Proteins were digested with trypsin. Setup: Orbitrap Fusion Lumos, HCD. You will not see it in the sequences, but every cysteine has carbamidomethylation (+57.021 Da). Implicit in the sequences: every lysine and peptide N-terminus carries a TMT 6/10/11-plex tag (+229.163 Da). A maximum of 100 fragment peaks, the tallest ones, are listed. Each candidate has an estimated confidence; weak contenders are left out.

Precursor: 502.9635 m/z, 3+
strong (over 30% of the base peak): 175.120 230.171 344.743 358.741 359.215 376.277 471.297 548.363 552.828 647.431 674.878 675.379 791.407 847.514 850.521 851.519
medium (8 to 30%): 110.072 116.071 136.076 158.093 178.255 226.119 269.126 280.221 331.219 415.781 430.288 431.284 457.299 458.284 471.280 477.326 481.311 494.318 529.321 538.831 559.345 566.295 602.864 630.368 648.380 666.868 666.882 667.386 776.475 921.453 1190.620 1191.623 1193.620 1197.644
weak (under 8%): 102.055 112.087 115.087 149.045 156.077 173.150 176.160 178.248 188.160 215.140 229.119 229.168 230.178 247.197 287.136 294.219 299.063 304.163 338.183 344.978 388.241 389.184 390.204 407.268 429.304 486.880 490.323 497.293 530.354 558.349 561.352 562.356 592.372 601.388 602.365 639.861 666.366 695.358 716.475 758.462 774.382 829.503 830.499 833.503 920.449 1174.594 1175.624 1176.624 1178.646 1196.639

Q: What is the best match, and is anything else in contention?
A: KEPQYVER (confidence 99%)

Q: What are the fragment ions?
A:
  230.171 whole tag
  175.120 y1
  791.407 y6
  552.828 b5²⁺
  471.297 b4²⁺
  358.741 b2²⁺
  136.076 immonium Y
  158.093 y1-NH3
  667.386 b7²⁺ 13C
  566.295 y4
  666.882 b7²⁺
  921.453 y7 13C
  407.268 b3²⁺
  920.449 y7
  602.365 b6²⁺
  294.219 b1²⁺
  774.382 y6-NH3
  287.136 y2-NH3
  389.184 PQY internal
  304.163 y2
  102.055 immonium E
  716.475 b2
  112.087 immonium R-NH3

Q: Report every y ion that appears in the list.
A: y1, y2, y4, y6 and y7.

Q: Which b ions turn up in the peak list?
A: b1, b2, b3, b4, b5, b6 and b7.